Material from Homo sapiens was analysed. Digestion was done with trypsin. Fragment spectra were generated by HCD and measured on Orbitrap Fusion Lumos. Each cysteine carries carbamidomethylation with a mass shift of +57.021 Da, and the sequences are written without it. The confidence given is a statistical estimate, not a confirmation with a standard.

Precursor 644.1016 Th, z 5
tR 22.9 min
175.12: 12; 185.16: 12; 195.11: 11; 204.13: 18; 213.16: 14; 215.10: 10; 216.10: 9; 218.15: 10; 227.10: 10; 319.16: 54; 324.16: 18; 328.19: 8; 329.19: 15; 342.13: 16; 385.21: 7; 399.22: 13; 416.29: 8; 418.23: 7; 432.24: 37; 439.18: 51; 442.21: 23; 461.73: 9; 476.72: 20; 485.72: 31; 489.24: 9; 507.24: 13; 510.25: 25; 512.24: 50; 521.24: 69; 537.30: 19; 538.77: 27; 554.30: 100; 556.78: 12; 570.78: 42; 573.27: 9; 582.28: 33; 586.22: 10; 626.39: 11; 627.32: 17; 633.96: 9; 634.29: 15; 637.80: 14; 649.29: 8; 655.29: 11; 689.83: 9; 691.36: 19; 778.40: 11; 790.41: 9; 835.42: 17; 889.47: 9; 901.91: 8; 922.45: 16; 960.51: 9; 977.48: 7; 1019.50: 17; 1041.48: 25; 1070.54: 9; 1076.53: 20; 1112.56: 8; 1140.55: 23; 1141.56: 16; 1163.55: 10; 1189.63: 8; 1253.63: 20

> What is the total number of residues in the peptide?
The peptide has 30 residues.

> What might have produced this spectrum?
{"AHREM[+15.9949]LESAVLPPEDM[+15.9949]SQSGPSGSHPQGPR": "99%"}

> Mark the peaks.
175.12 [y(1)] | 185.16 [VL-CO internal] | 195.11 [PP internal] | 213.16 [VL internal] | 216.10 [SQ internal] | 227.10 [PE internal] | 324.16 [b(8)^3+] | 329.19 [y(3)] | 342.13 [PED internal] | 439.18 [PPED internal] | 442.21 [b(7)^2+] | 461.73 [y(9)^2+] | 476.72 [b(8)-H2O^2+] | 485.72 [b(8)^2+] | 510.25 [y(10)^2+] | 512.24 [b(9)-H2O^2+] | 521.24 [b(9)^2+] | 538.77 [y(11)^2+] | 554.30 [y(5)] | 570.78 [b(10)^2+] | 573.27 [y(12)-H2O^2+] | 582.28 [y(12)^2+] | 586.22 [PPEDM[+15.9949] internal] | 627.32 [b(11)^2+] | 637.80 [y(13)-NH3^2+] | 655.29 [y(19)^3+] | 689.83 [y(14)^2+] | 691.36 [y(6)] | 778.40 [y(7)] | 835.42 [y(8)] | 922.45 [y(9)] | 977.48 [b(9)-CH4SO] | 1019.50 [y(10)] | 1041.48 [b(9)] | 1076.53 [y(11)] | 1112.56 [a(10)] | 1140.55 [b(10)] | 1163.55 [y(12)] | 1189.63 [b(11)-CH4SO] | 1253.63 [b(11)]

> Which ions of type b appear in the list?
b7, b8, b9, b10 and b11.

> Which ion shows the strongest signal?
m/z 554.30 = y(5); the last 5 residues (PQGPR), charge 1+.